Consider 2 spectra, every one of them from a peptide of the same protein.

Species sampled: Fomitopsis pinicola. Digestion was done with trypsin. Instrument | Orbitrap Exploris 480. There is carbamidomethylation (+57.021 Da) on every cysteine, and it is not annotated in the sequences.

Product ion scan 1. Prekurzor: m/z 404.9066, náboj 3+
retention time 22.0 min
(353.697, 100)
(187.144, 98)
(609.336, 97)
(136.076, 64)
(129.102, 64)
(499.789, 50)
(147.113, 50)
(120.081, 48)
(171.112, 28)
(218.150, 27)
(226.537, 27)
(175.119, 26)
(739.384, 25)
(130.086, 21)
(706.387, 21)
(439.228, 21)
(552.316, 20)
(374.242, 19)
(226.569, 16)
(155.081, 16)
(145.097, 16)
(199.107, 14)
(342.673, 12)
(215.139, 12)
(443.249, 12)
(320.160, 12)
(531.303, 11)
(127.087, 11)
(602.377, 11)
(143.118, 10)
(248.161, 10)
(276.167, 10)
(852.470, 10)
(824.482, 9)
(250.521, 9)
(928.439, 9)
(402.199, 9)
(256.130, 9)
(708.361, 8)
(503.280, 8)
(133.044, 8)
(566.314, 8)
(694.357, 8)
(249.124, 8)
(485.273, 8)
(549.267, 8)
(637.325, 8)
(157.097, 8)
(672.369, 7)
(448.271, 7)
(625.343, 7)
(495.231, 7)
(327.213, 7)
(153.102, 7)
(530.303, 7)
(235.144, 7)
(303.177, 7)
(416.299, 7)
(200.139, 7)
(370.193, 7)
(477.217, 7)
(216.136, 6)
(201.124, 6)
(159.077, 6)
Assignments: {"147.113": "y1", "374.242": "y3", "672.369": "y6", "443.249": "y8^2+", "499.789": "y9^2+", "215.139": "b2", "129.102": "y1-18", "130.086": "y1-17", "187.144": "a2", "327.213": "internal LGR"}
Sequences that fit:
* TLLGRPSNNLK [99%]
Looks chimeric with: TPGLYTR (2+), giving y1 175.119, b2 199.107, b3 256.130, y2 276.167, y3 439.228, y4 552.316, y5 609.336, y6 706.387

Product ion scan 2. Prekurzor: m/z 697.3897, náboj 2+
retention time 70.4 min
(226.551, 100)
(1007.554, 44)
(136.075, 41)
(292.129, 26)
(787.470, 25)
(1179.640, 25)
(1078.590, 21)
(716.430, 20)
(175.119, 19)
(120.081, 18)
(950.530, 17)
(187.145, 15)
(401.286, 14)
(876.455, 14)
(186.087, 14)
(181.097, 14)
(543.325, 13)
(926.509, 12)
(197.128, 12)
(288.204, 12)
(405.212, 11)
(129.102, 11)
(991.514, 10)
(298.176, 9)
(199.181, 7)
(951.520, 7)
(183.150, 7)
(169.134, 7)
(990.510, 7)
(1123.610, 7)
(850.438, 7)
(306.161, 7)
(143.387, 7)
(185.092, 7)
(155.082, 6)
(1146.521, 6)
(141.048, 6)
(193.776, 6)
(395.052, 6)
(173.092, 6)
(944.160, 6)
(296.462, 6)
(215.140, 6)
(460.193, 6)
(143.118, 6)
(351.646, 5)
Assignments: {"175.119": "y1", "288.204": "y2", "401.286": "y3", "716.430": "y6", "787.470": "y7", "950.530": "y8", "1007.554": "y9", "1078.590": "y10", "1179.640": "y11", "215.140": "b2", "197.128": "b2-18", "298.176": "b3-18", "187.145": "a2", "155.082": "internal TA-18", "173.092": "internal TA", "292.129": "internal AGY", "136.075": "imm Y"}
Sequences that fit:
* ITTAGYASLDLIR [99%]

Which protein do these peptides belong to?
Obg-like ATPase 1 (FOMPIDRAFT_1167253, S8F4X4, Fomitopsis schrenkii).

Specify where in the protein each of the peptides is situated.
TLLGRPSNNLK (13-23), ITTAGYASLDLIR (299-311).

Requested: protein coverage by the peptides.
24 of 393 residues; coverage 6%.